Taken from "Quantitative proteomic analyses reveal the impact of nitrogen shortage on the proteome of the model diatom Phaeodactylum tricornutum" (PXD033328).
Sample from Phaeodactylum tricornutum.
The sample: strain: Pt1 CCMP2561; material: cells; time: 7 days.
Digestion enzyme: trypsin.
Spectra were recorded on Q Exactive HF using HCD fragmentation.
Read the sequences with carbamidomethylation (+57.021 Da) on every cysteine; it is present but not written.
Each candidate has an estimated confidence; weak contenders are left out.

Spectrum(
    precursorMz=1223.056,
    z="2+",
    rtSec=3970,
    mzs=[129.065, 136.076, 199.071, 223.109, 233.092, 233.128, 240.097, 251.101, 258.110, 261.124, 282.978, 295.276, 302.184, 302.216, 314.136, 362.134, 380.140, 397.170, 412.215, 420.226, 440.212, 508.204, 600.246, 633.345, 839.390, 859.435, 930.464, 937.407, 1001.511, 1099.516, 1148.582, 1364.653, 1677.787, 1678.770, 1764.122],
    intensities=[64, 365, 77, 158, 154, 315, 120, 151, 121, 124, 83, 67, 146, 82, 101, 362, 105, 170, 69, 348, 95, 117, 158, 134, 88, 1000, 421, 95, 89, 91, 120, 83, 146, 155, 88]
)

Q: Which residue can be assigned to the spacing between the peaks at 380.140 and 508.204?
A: The step is 128.064; glutamine (Q) has residue mass 128.059 and matches it.

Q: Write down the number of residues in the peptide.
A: Number of residues: 21.

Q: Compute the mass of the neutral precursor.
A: 2444.097 Da, i.e. (m/z − 1.00728) × 2.

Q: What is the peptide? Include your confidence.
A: YSEQPYPSESEFAAPENVCLK
Confidence: probable

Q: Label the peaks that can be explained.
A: {"136.076": "immonium Y", "223.109": "a2", "233.092": "b2-H2O", "233.128": "internal PY-CO", "240.097": "internal EQ-H2O", "251.101": "b2", "258.110": "internal EQ", "261.124": "internal PY", "314.136": "internal PSE", "362.134": "b3-H2O", "380.140": "b3", "420.226": "y3", "440.212": "internal PENV", "508.204": "b4", "600.246": "internal PENVC", "633.345": "y5", "839.390": "y15++", "859.435": "y7", "930.464": "y8", "1001.511": "y9", "1148.582": "y10", "1364.653": "y12", "1677.787": "y15"}

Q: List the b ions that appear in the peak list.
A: b2, b3 and b4.

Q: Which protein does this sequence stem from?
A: SET domain-containing protein (PHATRDRAFT_42590, B7FNU8), residues 499 to 519.

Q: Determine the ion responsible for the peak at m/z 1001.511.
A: The peak at m/z 1001.511 belongs to y9, i.e. the last 9 residues (AAPENVCLK), charge 1+.

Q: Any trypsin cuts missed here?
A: No.